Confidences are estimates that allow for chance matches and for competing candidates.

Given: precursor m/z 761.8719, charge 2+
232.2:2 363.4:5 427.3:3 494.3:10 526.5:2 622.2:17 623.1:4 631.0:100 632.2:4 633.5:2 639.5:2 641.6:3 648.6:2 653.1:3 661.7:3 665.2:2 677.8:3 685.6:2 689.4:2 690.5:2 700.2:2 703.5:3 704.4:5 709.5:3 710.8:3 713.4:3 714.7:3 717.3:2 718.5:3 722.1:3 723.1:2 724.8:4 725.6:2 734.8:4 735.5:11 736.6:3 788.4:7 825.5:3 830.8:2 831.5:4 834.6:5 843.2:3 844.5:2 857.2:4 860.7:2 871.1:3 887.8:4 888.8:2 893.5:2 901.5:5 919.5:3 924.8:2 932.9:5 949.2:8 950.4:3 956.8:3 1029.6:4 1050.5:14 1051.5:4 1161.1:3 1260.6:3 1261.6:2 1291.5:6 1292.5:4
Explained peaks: 232.2 y(2); 363.4 y(3); 494.3 y(4); 622.2 y(5); 735.5 y(6); 834.6 y(7); 949.2 y(8); 1050.5 y(9); 1260.6 y(11); 631.0 y(11)++; 689.4 b(6); 788.4 b(7); 901.5 b(8); 1029.6 b(9); 623.1 y(5) isotope; 736.6 y(6) isotope; 950.4 y(8) isotope; 1051.5 y(9) isotope; 1261.6 y(11) isotope
Peptide: DFPITDVLQMMGR [0.99]
Modified residues: none
Monoisotopic mass: 1521.7320 Da
Bond coverage: 9 of 12
Source protein: Activating signal cointegrator 1 complex subunit 3 (ASCC3, Q8N3C0)
Residues: 1677-1689
Species: Homo sapiens
Peptide ends: one end was not made by the enzyme
Order taken from the database: D1-F2, P3-I4, G12-R13

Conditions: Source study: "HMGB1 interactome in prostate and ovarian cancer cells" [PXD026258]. Sample organism: Homo sapiens. Experimental condition: material: cancer cells. Protease used: trypsin. Acquired on LTQ Orbitrap Velos with CID. Fragment m/z values are accurate only to about 0.5.